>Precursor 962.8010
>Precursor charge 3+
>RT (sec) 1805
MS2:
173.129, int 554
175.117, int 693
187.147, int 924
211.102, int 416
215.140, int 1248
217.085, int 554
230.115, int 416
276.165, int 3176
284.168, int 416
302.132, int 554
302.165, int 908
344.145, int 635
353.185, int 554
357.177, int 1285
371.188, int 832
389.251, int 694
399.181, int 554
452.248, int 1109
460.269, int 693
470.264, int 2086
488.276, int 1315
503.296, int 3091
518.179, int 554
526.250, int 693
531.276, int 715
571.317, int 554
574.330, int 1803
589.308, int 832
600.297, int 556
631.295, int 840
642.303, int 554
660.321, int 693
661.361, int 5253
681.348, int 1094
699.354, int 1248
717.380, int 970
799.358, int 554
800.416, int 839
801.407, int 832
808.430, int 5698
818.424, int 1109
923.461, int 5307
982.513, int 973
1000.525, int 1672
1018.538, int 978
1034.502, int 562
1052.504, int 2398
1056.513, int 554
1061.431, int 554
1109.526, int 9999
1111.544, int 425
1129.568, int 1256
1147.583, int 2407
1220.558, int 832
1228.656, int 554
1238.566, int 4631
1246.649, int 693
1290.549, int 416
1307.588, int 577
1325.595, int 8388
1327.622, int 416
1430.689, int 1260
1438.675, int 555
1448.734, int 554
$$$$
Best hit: TLSSVTQTTVEVDSLSEGEDFSANITR
Posterior probability: 99%
PTMs: none
Formula: C120H196N32O50
Precursor error: +1.2 ppm
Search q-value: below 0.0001
Observed mass: 2885.381 Da
Fragment ions:
- 175.117: y1 +R
- 276.165: y2 +T
- 389.251: y3 +I
- 503.296: y4 +N
- 574.330: y5 +A
- 661.361: y6 +S
- 808.430: y7 +F
- 923.461: y8 +D
- 1052.504: y9 +E
- 1109.526: y10 +G
- 1238.566: y11 +E
- 1325.595: y12 +S
- 1438.675: y13 +L
- 215.140: b2 +TL
- 488.276: b5 +SSV
- 589.308: b6 +T
- 717.380: b7 +Q
- 818.424: b8 +T
- 1018.538: b10 +TV
- 1147.583: b11 +E
- 1246.649: b12 +V
- 1448.734: b14 +DS
- 1034.502: y9-H2O
- 1220.558: y11-H2O
- 1307.588: y12-H2O
- 1327.622: y25-H2O²⁺
- 371.188: b4-H2O
- 470.264: b5-H2O
- 571.317: b6-H2O
- 699.354: b7-H2O
- 800.416: b8-H2O
- 801.407: b8-NH3
- 1000.525: b10-H2O
- 1129.568: b11-H2O
- 1228.656: b12-H2O
- 1430.689: b14-H2O
- 187.147: a2
- 230.115: internal TQ
- 302.132: internal VDS
- 344.145: internal EVD

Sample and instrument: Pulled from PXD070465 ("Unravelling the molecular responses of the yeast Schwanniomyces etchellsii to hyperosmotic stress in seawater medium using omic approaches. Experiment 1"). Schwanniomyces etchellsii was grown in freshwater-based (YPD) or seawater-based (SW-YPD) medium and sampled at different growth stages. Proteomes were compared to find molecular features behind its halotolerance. Recorded for this sample: organism: Schwanniomyces etchellsii; strain: CECT 11406; material: yeast cells. Proteolysis was carried out with trypsin. Data acquired on TripleTOF 6600+.